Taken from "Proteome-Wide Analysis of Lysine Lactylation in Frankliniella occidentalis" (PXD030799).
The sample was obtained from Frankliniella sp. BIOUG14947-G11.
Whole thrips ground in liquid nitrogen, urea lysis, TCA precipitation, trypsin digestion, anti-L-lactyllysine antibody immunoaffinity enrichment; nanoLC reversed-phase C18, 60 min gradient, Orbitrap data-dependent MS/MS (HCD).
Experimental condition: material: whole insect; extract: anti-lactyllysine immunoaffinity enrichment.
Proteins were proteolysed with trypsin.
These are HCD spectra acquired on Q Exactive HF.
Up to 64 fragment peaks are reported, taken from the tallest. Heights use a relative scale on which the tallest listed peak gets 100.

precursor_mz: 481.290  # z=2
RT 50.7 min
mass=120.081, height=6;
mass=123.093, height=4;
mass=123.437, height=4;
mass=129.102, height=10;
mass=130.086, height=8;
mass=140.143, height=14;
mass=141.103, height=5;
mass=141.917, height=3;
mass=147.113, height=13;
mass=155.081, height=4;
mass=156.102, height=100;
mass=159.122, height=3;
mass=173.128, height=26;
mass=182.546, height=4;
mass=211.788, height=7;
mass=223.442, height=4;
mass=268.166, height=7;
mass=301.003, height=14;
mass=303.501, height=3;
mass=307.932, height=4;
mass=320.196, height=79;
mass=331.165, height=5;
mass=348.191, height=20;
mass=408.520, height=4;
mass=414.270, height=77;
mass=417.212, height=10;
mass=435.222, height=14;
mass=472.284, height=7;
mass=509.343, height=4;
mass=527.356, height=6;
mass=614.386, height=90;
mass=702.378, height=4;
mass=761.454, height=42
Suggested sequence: K(lac)FSLPGLK
Match confidence: 90%
Elemental formula: C46H76N10O12
Calculated mass: 960.5644 Da
Bond coverage: 6 of 7
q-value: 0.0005
Precursor neutral mass: 960.565 Da
Order taken from the database: P5-G6
Matched peaks: 120.081 is Imm-F, 129.102 is y1-H2O, 130.086 is y1-NH3, 147.113 is y1, 155.081 is int PG, 173.128 is a1, 268.166 is int LPG, 320.196 is a2, 331.165 is b2-NH3, 348.191 is b2, 414.270 is y4, 417.212 is b3-H2O, 435.222 is b3, 472.284 is p-H2O++, 527.356 is y5, 614.386 is y6, 702.378 is b6, 761.454 is y7